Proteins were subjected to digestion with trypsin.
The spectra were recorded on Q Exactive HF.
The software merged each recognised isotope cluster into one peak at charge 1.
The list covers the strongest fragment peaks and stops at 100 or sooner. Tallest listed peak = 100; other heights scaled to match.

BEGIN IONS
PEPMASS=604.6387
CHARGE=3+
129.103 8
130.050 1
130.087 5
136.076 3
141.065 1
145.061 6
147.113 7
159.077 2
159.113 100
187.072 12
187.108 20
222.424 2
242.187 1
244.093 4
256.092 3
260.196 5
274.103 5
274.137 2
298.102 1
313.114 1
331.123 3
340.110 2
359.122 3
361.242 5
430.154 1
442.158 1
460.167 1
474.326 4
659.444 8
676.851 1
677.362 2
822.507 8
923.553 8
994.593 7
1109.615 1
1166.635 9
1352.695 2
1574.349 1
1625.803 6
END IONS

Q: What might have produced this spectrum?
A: SVSGEGEGDATYGKLTLK (99%)

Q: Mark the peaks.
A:
ion	m/z
a2	159.113
b2	187.108
int. GE	187.072
y11	1166.635
y6	659.444
y8	923.553
y7	822.507
y1-H2O	129.103
y9	994.593
y1	147.113
int. SG	145.061
y16	1625.803
y3	361.242
y2	260.196
int. SGE	274.103
y1-NH3	130.087
int. GEG	244.093
y4	474.326
imm Y	136.076
int. SGE-H2O	256.092
int. SGEG	331.123
y13	1352.695
int. GE-CO	159.077
b3	274.137
y13(2+)	676.851
y10	1109.615
y2-H2O	242.187